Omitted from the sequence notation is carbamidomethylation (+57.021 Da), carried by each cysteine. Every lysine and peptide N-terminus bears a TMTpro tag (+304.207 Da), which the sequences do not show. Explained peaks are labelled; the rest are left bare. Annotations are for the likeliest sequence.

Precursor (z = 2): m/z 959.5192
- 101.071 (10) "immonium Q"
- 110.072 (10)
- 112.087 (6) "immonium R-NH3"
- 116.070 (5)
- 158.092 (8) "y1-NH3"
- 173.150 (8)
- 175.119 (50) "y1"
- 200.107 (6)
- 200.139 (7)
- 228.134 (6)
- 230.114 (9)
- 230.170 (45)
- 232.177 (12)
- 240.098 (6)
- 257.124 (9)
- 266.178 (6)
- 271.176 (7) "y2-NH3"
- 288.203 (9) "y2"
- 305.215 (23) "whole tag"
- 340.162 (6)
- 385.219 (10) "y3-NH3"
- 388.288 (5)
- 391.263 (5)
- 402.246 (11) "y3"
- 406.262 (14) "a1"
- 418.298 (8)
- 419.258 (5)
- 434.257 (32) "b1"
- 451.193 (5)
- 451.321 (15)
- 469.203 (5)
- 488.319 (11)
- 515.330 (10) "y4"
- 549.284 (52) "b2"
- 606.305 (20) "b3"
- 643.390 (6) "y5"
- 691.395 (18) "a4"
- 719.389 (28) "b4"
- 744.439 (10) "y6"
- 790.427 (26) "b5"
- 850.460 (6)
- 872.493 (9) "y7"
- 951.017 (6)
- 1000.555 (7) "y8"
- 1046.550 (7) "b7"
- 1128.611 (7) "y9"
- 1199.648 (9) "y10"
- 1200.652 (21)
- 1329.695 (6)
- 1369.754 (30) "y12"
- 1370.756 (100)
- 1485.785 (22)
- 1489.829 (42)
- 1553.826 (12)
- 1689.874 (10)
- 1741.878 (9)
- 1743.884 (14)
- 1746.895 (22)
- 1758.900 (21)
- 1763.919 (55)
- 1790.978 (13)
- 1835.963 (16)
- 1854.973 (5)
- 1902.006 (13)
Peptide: EDGLAQQQTQLNLR (0.99)
PTMs: only the fixed ones
Monoisotopic mass: 1917.0240 Da
Share of listed intensity explained: 42%
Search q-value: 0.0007
Observed mass: 1917.024 Da

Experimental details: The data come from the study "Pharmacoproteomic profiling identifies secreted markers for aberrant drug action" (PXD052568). The sample was sourced from Homo sapiens. Secretome or cell samples prepared by SP3 with trypsin/LysC digestion, TMT or TMTpro labelling, and high-pH reversed-phase fractionation. Nano-LC C18 (50 cm) separation, data-dependent HCD on Q Exactive or Orbitrap Fusion Lumos. Sample conditions: strain: HepaRG. The protease here was trypsin.